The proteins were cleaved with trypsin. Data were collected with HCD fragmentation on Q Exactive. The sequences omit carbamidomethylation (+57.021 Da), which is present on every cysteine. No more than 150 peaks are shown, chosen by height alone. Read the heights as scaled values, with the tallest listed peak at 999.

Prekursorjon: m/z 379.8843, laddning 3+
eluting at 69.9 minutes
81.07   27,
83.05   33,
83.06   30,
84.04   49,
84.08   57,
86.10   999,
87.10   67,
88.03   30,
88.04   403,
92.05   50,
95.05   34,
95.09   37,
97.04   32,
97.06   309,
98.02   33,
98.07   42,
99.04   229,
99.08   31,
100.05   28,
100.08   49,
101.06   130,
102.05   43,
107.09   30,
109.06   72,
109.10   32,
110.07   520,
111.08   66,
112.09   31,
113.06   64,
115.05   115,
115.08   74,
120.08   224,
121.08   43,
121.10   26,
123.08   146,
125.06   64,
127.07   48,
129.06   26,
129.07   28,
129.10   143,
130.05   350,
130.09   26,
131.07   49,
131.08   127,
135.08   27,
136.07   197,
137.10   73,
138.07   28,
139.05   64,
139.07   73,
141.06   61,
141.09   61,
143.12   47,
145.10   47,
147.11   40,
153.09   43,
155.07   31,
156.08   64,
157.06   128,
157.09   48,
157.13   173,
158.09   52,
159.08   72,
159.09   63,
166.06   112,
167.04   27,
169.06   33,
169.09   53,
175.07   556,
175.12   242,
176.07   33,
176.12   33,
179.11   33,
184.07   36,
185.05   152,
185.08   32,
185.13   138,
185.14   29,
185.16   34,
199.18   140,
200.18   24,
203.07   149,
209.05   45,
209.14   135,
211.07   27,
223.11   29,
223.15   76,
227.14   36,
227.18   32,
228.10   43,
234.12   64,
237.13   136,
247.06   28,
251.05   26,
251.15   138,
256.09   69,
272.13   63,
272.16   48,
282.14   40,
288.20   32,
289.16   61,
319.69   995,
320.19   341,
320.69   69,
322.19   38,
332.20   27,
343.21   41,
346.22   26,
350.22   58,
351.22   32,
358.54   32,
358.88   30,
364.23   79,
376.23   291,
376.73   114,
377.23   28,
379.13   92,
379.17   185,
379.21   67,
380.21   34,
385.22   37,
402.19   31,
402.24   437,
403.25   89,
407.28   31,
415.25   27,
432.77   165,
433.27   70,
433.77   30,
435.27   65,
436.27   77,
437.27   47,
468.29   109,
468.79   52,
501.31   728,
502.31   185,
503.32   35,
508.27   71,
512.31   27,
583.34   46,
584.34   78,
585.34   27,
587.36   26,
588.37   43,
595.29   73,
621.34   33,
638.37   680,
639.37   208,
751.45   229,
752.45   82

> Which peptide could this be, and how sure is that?
DSALIHVLNR, probability 99%

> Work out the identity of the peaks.
immonium L/I = 86.10, immonium L/I iso1 = 87.10, a1 = 88.04, immonium H = 110.07, immonium R-NH3 = 112.09, int(SA-CO) = 131.08, int(SA-H2O) = 141.06, int(AL-CO) = 157.13, y1-NH3 = 158.09, int(SA) = 159.08, a2 = 175.07, y1 = 175.12, a2 iso1 = 176.07, y1 iso1 = 176.12, b2-H2O = 185.05, int(AL) = 185.13, int(LI-CO) = 199.18, int(LI-CO) iso1 = 200.18, b2 = 203.07, int(HV-CO) = 209.14, int(IH-CO) = 223.15, int(LI) = 227.18, int(HV) = 237.13, int(IH) = 251.15, b3-H2O = 256.09, y2-NH3 = 272.13, int(SAL) = 272.16, y2 = 289.16, y5(2+) = 319.69, y5(2+) iso1 = 320.19, y5(2+) iso2 = 320.69, int(IHV) = 350.22, int(LIH) = 364.23, y6(2+) = 376.23, y6(2+) iso1 = 376.73, y6(2+) iso2 = 377.23, y3-NH3 = 385.22, y3 = 402.24, y3 iso1 = 403.25, y7(2+) = 432.77, y7(2+) iso1 = 433.27, y7(2+) iso2 = 433.77, int(ALIH) = 435.27, y8(2+) = 468.29, y8(2+) iso1 = 468.79, y4 = 501.31, y4 iso1 = 502.31, y4 iso2 = 503.32, y5-NH3 = 621.34, y5 = 638.37, y5 iso1 = 639.37, y6 = 751.45, y6 iso1 = 752.45

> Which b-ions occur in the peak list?
b2.

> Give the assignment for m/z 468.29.
The peak at m/z 468.29 comes from y8(2+), that is, the last 8 residues (ALIHVLNR), charge 2+.